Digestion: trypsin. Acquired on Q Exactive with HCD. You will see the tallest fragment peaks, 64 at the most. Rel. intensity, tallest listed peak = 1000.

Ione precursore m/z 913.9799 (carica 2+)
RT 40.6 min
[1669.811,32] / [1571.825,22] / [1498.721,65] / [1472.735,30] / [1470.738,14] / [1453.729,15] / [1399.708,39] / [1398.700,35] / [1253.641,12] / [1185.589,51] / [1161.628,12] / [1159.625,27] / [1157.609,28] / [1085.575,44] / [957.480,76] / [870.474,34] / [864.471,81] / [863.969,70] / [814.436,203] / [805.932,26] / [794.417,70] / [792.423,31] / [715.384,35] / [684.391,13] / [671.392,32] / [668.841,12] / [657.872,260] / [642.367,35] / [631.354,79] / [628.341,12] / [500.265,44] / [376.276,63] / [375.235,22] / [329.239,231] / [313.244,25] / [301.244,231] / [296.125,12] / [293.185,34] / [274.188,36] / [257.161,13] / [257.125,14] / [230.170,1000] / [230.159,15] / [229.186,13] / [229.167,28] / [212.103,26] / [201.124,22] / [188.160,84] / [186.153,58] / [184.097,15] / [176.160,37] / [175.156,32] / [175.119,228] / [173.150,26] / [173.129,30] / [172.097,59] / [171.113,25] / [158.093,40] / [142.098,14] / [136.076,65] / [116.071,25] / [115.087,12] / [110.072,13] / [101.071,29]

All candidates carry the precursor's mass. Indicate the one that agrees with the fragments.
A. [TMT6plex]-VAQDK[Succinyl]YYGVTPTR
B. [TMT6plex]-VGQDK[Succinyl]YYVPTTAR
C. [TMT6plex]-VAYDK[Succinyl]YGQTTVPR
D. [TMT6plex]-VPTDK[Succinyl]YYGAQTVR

D, peptide [TMT6plex]-VPTDK[Succinyl]YYGAQTVR. Match counts for b and y ions: 3 for A, 3 for B, 3 for C and 11 for D.

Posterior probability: 90%
Assignments:
230.17,whole tag
301.24,a1
329.24,b1
175.12,y1
631.35,y6
957.48,y8
794.42,y7
1498.72,y12
136.08,imm Y
1185.59,y9
158.09,y1-NH3
274.19,y2
642.37,b4
870.47,b5
101.07,imm Q
375.24,y3
257.13,GAQ internal
257.16,y2-NH3